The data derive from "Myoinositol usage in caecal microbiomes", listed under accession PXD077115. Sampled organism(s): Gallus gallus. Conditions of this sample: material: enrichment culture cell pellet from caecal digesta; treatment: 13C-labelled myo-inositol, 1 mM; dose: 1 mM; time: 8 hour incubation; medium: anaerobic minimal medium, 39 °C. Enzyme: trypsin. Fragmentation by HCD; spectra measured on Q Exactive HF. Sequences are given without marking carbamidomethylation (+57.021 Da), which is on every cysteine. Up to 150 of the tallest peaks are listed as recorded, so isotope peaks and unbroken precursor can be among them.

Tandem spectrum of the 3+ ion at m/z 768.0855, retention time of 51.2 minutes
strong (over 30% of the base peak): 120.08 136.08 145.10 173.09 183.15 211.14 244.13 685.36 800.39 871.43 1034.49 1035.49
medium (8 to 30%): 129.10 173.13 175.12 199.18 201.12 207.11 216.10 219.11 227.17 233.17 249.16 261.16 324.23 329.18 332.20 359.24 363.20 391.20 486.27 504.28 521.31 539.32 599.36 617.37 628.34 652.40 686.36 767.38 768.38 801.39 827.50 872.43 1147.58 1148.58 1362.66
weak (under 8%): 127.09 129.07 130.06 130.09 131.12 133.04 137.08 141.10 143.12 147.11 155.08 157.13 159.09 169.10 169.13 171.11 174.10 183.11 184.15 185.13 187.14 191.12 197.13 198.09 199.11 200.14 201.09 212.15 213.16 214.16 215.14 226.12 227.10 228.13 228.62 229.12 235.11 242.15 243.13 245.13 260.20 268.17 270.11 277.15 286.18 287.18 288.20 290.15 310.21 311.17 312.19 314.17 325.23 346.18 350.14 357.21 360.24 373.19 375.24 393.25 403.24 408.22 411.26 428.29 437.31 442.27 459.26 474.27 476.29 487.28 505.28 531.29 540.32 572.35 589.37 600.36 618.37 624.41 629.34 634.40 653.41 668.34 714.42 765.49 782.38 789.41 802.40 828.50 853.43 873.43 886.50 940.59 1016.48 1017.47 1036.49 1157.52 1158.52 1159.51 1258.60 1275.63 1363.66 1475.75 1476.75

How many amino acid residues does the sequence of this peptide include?
Residues: 22.

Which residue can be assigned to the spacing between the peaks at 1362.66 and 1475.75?
The residue mass of leucine or isoleucine (L/I) is 113.08, which matches the gap of 113.09.

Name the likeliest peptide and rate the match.
1) TAAFLLPILSQIYADGPGDALR [confident]

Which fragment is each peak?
{"120.08": "immonium F", "136.08": "immonium Y", "137.08": "immonium Y iso1", "145.10": "a2", "155.08": "b2-H2O", "157.13": "int AL-CO", "173.09": "b2", "173.13": "int LS-CO", "174.10": "b2 iso1", "175.12": "y1", "183.11": "int LS-H2O", "183.15": "int LP-CO", "184.15": "int LP-CO iso1", "185.13": "int AL", "191.12": "int AF-CO", "198.09": "int SQ-H2O", "199.18": "int LL-CO", "201.12": "int LS", "207.11": "int YA-CO", "211.14": "int LP", "212.15": "int LP iso1", "214.16": "int QI-CO", "216.10": "int SQ", "219.11": "int AF", "226.12": "b3-H2O", "227.17": "int LL", "233.17": "int FL-CO", "235.11": "int YA", "242.15": "int QI", "244.13": "b3", "245.13": "b3 iso1", "249.16": "int IY-CO", "261.16": "int FL", "270.11": "int DGP", "277.15": "int IY", "288.20": "y2", "290.15": "int AAF", "311.17": "int LSQ-H2O", "324.23": "int LLP", "325.23": "int LLP iso1", "329.18": "int LSQ", "332.20": "int AFL", "350.14": "int YAD", "359.24": "y3", "360.24": "y3 iso1", "363.20": "a4", "373.19": "b4-H2O", "391.20": "b4", "403.24": "int AAFL", "411.26": "int PILS", "437.31": "int LLPI", "442.27": "int ILSQ", "474.27": "y4", "476.29": "a5", "486.27": "b5-H2O", "487.28": "b5-H2O iso1", "504.28": "b5", "505.28": "b5 iso1", "531.29": "y5", "539.32": "int PILSQ", "540.32": "int PILSQ iso1", "589.37": "a6", "599.36": "b6-H2O", "600.36": "b6-H2O iso1", "617.37": "b6", "618.37": "b6 iso1", "628.34": "y6", "629.34": "y6 iso1", "652.40": "int PILSQI", "653.41": "int PILSQI iso1", "668.34": "y7-NH3", "685.36": "y7", "686.36": "y7 iso1", "714.42": "b7", "782.38": "y8-H2O", "800.39": "y8", "801.39": "y8 iso1", "802.40": "y8 iso2", "827.50": "b8", "828.50": "b8 iso1", "871.43": "y9", "872.43": "y9 iso1", "873.43": "y9 iso2", "940.59": "b9", "1016.48": "y10-H2O", "1017.47": "y10-NH3", "1034.49": "y10", "1035.49": "y10 iso1", "1036.49": "y10 iso2", "1147.58": "y11", "1148.58": "y11 iso1", "1258.60": "y12-NH3", "1275.63": "y12", "1362.66": "y13", "1363.66": "y13 iso1", "1475.75": "y14", "1476.75": "y14 iso1"}

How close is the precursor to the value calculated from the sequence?
Since the calculated m/z is 768.0862, the error works out to -1.0 ppm.

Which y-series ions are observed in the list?
y1, y2, y3, y4, y5, y6, y7, y8, y9, y10, y11, y12, y13 and y14.

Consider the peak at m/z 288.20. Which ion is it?
The peak at m/z 288.20 is the ion y2, which here means the last 2 residues (LR), charge 1+.

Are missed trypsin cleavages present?
Count: 0.